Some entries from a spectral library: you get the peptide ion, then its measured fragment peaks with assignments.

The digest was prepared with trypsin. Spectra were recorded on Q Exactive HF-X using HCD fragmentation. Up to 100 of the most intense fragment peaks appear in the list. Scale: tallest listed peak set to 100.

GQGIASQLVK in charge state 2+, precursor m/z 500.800
101.073 9 immonium Q
102.057 6
110.073 4
120.083 12
124.041 3
129.068 29
129.104 33 y1-H2O+
130.088 15 y1-NH3+
136.078 31
141.068 16
143.120 11 int(GI-CO)
147.115 29 y1+
152.036 20
158.095 9 a2+
169.063 61 b2-NH3+
171.115 7 int(GI)
175.121 15
185.132 3 int(IA)
185.168 3
186.090 77 b2+
197.131 5
198.090 3 int(SQ-H2O)
199.183 6
204.136 3
207.115 12
208.075 3
215.141 3
216.101 6 int(SQ)
217.140 3
225.102 5 b3-H2O+
226.085 13 b3-NH3+
227.179 3
229.160 3 y2-NH3+
235.115 5
242.155 5 int(QL)
243.112 46 b3+
246.185 16 y2+
253.133 12
254.155 6
269.130 5 int(ASQ-H2O)
276.137 3
282.148 4
286.192 8
287.139 13 int(ASQ)
288.208 3
293.165 11
300.937 3
308.684 11
310.190 7
311.175 25 int(SQL-H2O)
321.160 5
328.202 12 a4+
329.185 9 int(SQL)
339.168 4 b4-NH3+
356.195 3 b4+
359.272 13 y3+
361.227 4
372.234 3
382.215 6
392.199 3
400.223 16 int(IASQ)
428.256 4 int(SQLV)
430.284 4
457.248 6
463.284 8 y9-H2O++
470.308 3 y4-NH3+
471.296 3
474.555 3
474.768 22
474.883 3
481.286 3
483.283 12
487.331 7 y4+
508.296 4
510.257 6
534.269 4
542.337 3
552.321 4
556.312 4
570.332 7
574.364 30 y5+
589.281 3
590.263 4
605.308 5
627.391 3 y6-H2O+
639.297 5
645.402 85 y6+
652.362 3
669.401 4
703.348 3
718.394 3
720.377 3
757.411 3
758.490 13 y7+
768.345 11
774.417 6
806.281 3
815.509 100 y8+
839.383 7
864.430 5
Confidence: 99%

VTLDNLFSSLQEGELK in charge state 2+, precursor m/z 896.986
110.055 3
120.083 9 immonium F
126.396 4
128.109 4
129.104 7 y1-H2O+
130.088 7 y1-NH3+
136.078 6
147.115 17 y1+
169.099 8
169.136 4
173.131 20 a2+
183.115 16 b2-H2O+
187.147 8 int(TL-CO)
197.132 5 int(TL-H2O)
200.143 6 int(NL-CO)
201.126 38 b2+
202.085 3 int(DN-CO)
211.147 5
215.142 7 int(TL)
228.138 8 int(NL)
229.121 11 int(LD)
230.080 22 int(DN)
247.147 5
260.200 15 y2+
261.162 4 int(LF)
296.200 23 b3-H2O+
300.940 16
301.155 4
327.208 5
329.150 11
330.170 14 int(TLD)
343.165 24 int(LDN)
343.237 26
371.235 4 y3-H2O+
375.206 4 int(NLF)
385.212 4
411.232 4 b4-H2O+
424.261 8
426.207 4
428.256 6 y4-H2O+
429.242 11 b4+
442.275 20
444.213 5 int(TLDN)
446.267 24 y4+
456.255 7 int(LDNL)
457.243 5
463.224 8
486.261 5
490.236 5 int(DNLF)
498.257 9
508.247 9
522.267 4
525.277 5 b5-H2O+
526.259 21 b5-NH3+
539.290 9
540.276 8
543.285 11 b5+
548.315 5
555.357 4
557.303 13 y5-H2O+
575.312 24 y5+
593.334 4
611.349 16
615.328 6
621.329 6
628.375 4 a6+
633.330 11
638.351 5
639.346 11 b6-NH3+
645.362 6
656.372 16 b6+
670.365 5
671.377 8
686.342 9 y6-NH3+
703.373 17 y6+
714.387 4
732.398 5
744.428 5
786.420 5 b7-NH3+
816.459 15 y7+
817.450 6
819.484 6
879.487 3
903.489 27 y8+
990.523 81 y9+
992.516 9
1073.595 6
1119.592 7 y10-H2O+
1137.594 100 y10+
1228.689 7
1229.674 5
1250.680 19 y11+
1335.683 4
1364.726 13 y12+
1366.719 4
1462.716 4 y13-NH3+
1466.716 6
1479.758 17 y13+
1481.735 4
1592.831 5 y14+
Confidence: 99%

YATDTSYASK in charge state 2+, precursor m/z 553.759
101.073 7
104.055 8
105.068 20
110.073 9
119.051 5
120.083 7
129.104 61 y1-H2O+
130.088 10 y1-NH3+
132.079 10
136.078 100 immonium Y
147.115 21 y1+
155.120 5
157.099 7
169.136 9
172.118 12
173.095 5
175.121 9
181.063 10
187.074 5
197.132 4
199.074 9
207.115 53 a2+
216.101 26
217.085 4
217.140 58
219.119 7
221.116 5
231.101 4
232.143 8
234.148 9 y2+
235.111 27 b2+
239.118 4
245.136 10
251.106 11
261.160 4
275.083 7
288.207 8
300.944 6
305.187 7 y3+
307.217 4
323.177 4
325.228 20
341.187 6
359.197 4
367.201 7
424.703 6
428.208 4
432.265 7
454.272 4
463.723 9
468.250 5 y4+
482.269 14
490.275 6
496.239 6
498.233 5
504.787 6
519.301 6
522.298 6
527.325 4
536.246 6
537.315 22
538.233 6
545.253 4 parent-NH3++
545.755 7
556.289 5
579.302 5
586.340 4
591.286 4
621.264 4 b6-H2O+
622.258 5
644.344 4
650.339 11
656.337 8 y6+
657.338 12
676.378 4
719.324 6
720.331 6
721.362 6
738.351 15
771.365 5 y7+
772.366 10
778.398 7
829.435 15
832.410 4
833.417 9
848.402 6
849.384 19
855.398 4
859.446 6
861.448 7
864.374 5
866.410 24
872.409 15 y8+
873.414 39
892.445 6
893.427 31
926.444 8
944.453 18
979.498 7
995.447 7
Confidence: 99%